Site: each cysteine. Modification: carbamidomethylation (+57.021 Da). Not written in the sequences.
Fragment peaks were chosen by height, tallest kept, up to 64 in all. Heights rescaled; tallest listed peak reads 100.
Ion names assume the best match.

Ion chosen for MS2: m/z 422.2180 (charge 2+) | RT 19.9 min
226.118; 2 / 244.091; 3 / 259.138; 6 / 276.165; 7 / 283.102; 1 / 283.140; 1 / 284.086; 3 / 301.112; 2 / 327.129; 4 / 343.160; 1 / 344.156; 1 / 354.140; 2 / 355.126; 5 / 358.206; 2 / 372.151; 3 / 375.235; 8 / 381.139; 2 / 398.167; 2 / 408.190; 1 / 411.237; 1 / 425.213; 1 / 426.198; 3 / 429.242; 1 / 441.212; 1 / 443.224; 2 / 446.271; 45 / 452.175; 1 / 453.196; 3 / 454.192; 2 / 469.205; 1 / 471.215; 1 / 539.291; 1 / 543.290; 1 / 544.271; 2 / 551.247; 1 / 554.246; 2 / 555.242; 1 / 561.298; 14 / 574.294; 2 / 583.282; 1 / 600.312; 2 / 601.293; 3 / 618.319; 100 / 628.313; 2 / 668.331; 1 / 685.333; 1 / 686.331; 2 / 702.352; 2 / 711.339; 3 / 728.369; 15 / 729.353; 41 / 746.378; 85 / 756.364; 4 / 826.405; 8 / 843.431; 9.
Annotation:
276.17 y(2) +TR
375.24 y(3) +V
446.27 y(4) +A
561.30 y(5) +D
618.32 y(6) +G
746.38 y(7) +Q
226.12 b(2) +PQ
283.14 b(3) +G
398.17 b(4) +D
469.21 b(5) +A
259.14 y(2)-NH3
358.21 y(3)-NH3
429.24 y(4)-NH3
543.29 y(5)-H2O
544.27 y(5)-NH3
600.31 y(6)-H2O
601.29 y(6)-NH3
728.37 y(7)-H2O
729.35 y(7)-NH3
381.14 b(4)-NH3
452.18 b(5)-NH3
551.25 b(6)-NH3
843.43 prec
244.09 internal GDA
301.11 internal QGD
343.16 internal GDAV
372.15 internal QGDA
Putative IDs:
1) PQGDAVTR 99%
PTMs: none
Formula: C34H58N12O13
Calculated mass: 842.4246 Da
Precursor error: -3.8 ppm
Matched intensity: 85%
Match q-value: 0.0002
Species: Caulobacter vibrioides
Measured neutral mass: 842.421 Da
Peptide ends: one end was not made by the enzyme
Order not shown by the fragments: T7-R8

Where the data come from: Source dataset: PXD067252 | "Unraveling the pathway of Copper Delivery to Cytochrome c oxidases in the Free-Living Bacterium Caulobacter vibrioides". The biological material was derived from Caulobacter vibrioides NA1000. Sample details: strain: NA1000; material: whole cells. The enzyme used for digestion was trypsin. Instrument: timsTOF Pro.